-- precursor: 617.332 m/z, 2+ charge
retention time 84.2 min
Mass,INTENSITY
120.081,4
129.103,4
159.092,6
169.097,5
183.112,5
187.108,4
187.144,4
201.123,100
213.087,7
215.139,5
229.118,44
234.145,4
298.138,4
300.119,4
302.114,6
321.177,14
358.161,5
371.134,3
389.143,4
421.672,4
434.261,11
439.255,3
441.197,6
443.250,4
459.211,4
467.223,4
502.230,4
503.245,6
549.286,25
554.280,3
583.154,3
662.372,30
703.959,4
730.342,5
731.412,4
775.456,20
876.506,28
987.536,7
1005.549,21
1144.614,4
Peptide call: DLETLIDISSK
Confidence in the match: very high
Competing matches: -
PTMs: none
Monoisotopic mass: 1232.6500 Da
Matched intensity: 78%
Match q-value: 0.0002
Protein: Cyclic nucleotide-binding protein (THSYN_27885, A0A2K8UFR3)
Residues: 289-299
Organism: Candidatus Thiodictyon
Measured neutral mass: 1232.649 Da
Stretches of unproven order: D1-L2, S10-K11
Fragment annotation:
a(2)	201.123
b(2)	229.118
y(6)	662.372
y(8)	876.506
y(5)	549.286
y(9)	1005.549
y(7)	775.456
y(3)	321.177
y(4)	434.261
y(9)-H2O	987.536
b(4)-H2O	441.197
internal TL	215.139
b(3)	358.161
internal TL-CO	187.144
internal TLID	443.250
y(1)-H2O	129.103
b(4)	459.211
y(2)	234.145
b(5)-H2O	554.280

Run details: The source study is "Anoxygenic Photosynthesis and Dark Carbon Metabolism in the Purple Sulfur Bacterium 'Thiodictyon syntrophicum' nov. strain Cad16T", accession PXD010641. This sample is of Candidatus Thiodictyon syntrophicum str. Cad16 origin. Conditions of this sample: strain: Cad16T; genome: GCA_002813775.1; material: cells from in situ dialysis bag culture; medium: autotrophic Pfennig's medium II; setting: Lake Cadagno chemocline, in situ. Proteolytic enzyme: trypsin. The instrument in this experiment was Q Exactive; ions were fragmented by HCD.